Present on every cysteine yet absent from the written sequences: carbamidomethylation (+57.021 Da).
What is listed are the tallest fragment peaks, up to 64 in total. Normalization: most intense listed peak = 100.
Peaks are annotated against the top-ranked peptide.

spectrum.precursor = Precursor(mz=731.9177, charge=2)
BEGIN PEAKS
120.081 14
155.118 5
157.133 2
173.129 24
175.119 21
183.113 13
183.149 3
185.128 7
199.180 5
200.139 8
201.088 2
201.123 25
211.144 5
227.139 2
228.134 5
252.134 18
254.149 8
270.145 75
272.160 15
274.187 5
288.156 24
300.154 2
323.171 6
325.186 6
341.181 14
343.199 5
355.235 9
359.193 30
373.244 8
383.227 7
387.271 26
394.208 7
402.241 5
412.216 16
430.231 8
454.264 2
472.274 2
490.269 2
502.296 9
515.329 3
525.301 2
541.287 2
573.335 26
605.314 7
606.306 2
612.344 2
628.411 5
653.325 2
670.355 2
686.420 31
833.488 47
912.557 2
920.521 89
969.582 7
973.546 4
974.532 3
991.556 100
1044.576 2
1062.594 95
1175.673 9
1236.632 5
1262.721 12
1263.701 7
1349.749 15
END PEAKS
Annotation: 175.119 is y1+ +R | 274.187 is y2+ +V | 387.271 is y3+ +L | 502.296 is y4+ +D | 573.335 is y5+ +A | 686.420 is y6+ +I | 833.488 is y7+ +F | 920.521 is y8+ +S | 991.556 is y9+ +A | 1062.594 is y10+ +A | 1175.673 is y11+ +L | 1262.721 is y12+ +S | 1349.749 is y13+ +S | 201.123 is b2+ +IS | 288.156 is b3+ +S | 472.274 is b5+ +LA | 973.546 is y9-H2O+ | 974.532 is y9-NH3+ | 1044.576 is y10-H2O+ | 183.113 is b2-H2O+ | 270.145 is b3-H2O+ | 383.227 is b4-H2O+ | 454.264 is b5-H2O+ | 525.301 is b6-H2O+ | 173.129 is a2+ | 157.133 is internal LA-CO | 185.128 is internal LA | 254.149 is internal SLA-H2O | 272.160 is internal SLA | 300.154 is internal IAD | 343.199 is internal SLAA | 359.193 is internal SSLA | 120.081 is F immonium
Best hit: ISSLAASFIADLVR
Posterior probability: 0.99
Chemical formula: C66H111N17O20
Theoretical neutral mass: 1461.8191 Da
Backbone bonds with an ion: 13 of 13
Observed mass: 1461.821 Da

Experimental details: Species of origin: Verticillium dahliae JR2. Sample details: strain: JR2; material: mycelium; medium: simulated xylem medium; time: 2 days; extract: GFP pull-down eluate. Cleaved with trypsin. The spectra were recorded on Q Exactive HF. The peak lists were processed by MaxQuant, which moves fragments of known charge to their 1+ m/z.